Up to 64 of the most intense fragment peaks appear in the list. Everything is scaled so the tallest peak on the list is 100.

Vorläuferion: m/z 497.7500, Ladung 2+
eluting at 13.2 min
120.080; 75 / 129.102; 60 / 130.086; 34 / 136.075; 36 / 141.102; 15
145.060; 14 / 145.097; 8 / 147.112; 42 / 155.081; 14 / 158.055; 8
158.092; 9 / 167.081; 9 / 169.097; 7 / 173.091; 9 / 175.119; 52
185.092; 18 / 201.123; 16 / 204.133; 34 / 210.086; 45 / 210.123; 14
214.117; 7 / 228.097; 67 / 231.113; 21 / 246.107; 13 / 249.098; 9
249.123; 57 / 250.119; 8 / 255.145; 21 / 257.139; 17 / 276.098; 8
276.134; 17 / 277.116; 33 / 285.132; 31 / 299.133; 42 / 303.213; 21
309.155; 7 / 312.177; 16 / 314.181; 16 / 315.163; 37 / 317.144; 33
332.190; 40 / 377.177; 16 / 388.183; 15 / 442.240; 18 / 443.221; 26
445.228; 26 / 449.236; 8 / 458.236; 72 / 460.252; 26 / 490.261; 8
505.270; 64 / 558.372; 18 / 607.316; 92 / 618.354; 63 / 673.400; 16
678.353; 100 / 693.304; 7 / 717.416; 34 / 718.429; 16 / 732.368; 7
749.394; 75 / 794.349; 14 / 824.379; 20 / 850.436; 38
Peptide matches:
  (carb)-TTAAFQQGK | 99%
Formula: C42H67N13O15
Error: -2.5 ppm
Explained intensity: 52%
Bond coverage: 8 of 8
Organism: Homo sapiens
Order not shown by the fragments: none
Identified fragments:
immonium F	120.08
y1-18	129.10
y1-17	130.09
b1	145.06
internal TA-28	145.10
y1	147.11
internal TA-18	155.08
internal TA	173.09
y2	204.13
b2-18	228.10
b2	246.11
internal FQ	276.13
b3-18	299.13
y3-18	314.18
y3-17	315.16
b3	317.14
y3	332.19
b4	388.18
y4-18	442.24
y4-17	443.22
y4	460.25
y5	607.32
y6	678.35
y7-17	732.37
y7	749.39
y8	850.44

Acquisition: Sample organism: Homo sapiens. The digest was prepared with trypsin. Tandem mass spectra were obtained by HCD.